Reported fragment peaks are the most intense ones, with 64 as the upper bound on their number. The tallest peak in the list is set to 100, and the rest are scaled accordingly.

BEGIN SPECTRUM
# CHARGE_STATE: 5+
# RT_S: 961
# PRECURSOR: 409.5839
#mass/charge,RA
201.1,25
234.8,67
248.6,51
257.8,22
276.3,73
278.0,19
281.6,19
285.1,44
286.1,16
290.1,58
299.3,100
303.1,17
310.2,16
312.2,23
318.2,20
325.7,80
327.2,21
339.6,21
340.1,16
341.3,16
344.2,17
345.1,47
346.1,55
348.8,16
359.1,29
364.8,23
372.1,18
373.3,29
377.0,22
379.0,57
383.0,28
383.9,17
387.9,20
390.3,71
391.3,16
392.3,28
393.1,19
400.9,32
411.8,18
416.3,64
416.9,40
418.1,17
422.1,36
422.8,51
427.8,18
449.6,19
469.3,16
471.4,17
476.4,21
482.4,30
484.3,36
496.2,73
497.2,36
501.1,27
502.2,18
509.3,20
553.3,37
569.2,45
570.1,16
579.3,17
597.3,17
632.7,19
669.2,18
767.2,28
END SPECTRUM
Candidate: SRDHTVSATHGDM[Oxidation]DQNTR (confidence 0.99)
PTMs: oxidation on M13
Intensity explained: 26%
Bonds covered: 9 of 17
Neutral mass: 2042.883 Da
Residues whose order the peaks leave open: S1-D3, T9-D12, M13-Q15, T17-R18
Marked peaks: 248.6 b4^2+, 276.3 y2, 299.3 b5^2+, 348.8 b6^2+, 359.1 b3, 390.3 y3, 391.3 y3 isotope, 392.3 b7^2+, 427.8 b8^2+, 496.2 b4, 579.3 b5-18, 597.3 b5, 632.7 b12^2+

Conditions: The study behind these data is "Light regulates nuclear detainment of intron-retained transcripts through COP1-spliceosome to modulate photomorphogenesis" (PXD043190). Sample species: Arabidopsis thaliana. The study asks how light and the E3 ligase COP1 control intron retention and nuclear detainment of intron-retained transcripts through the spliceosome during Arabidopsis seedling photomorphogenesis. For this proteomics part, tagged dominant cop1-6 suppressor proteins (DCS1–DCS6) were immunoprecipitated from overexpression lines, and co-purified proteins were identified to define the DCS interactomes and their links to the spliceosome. Proteolysis: trypsin. Tandem mass spectra were obtained on Orbitrap Fusion by means of HCD fragmentation. Fragments were measured at unit resolution, so match them within 0.5 m/z.